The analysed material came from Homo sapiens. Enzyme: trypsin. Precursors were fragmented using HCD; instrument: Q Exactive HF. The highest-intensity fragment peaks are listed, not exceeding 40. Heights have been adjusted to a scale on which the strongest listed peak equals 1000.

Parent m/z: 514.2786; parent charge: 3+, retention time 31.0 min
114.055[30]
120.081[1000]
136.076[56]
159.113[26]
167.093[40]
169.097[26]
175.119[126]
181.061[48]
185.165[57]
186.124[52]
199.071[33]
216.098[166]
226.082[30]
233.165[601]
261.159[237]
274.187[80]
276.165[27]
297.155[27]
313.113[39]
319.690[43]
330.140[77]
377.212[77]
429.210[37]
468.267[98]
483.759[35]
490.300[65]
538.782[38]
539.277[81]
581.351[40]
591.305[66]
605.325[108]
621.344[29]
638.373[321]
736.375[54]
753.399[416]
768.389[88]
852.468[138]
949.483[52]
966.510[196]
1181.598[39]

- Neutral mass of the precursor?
  The value is 1539.814 Da, the product of (m/z − 1.00728) and 3.

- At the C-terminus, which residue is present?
  Arginine, symbol R.

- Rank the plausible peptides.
  FLVSQNVDGLH(cam)VR
Estimated confidence: 0.90

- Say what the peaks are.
  120.08 -> immonium F | 175.12 -> y1 | 216.10 -> internal SQ | 233.17 -> a2 | 261.16 -> b2 | 274.19 -> y2 | 319.69 -> y5++ | 330.14 -> internal SQN | 429.21 -> internal VSQN | 468.27 -> y3 | 483.76 -> y8++ | 538.78 -> y9-H2O++ | 539.28 -> y9-NH3++ | 581.35 -> y4 | 591.31 -> y10++ | 621.34 -> y5-NH3 | 638.37 -> y5 | 736.38 -> y6-NH3 | 753.40 -> y6 | 852.47 -> y7 | 949.48 -> y8-NH3 | 966.51 -> y8 | 1181.60 -> y10

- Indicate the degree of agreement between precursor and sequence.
  The error is -1.2 ppm, given a calculated m/z of 514.2792.

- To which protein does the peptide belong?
  NAD-dependent protein deacylase sirtuin-6 (SIRT6, Q8N6T7), residues 109 to 121.

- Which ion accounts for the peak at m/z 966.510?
  That peak, m/z 966.510, is y8: the last 8 residues (NVDGLHVR), charge 1+.

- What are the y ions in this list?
  y1, y2, y3, y4, y5, y6, y7, y8 and y10.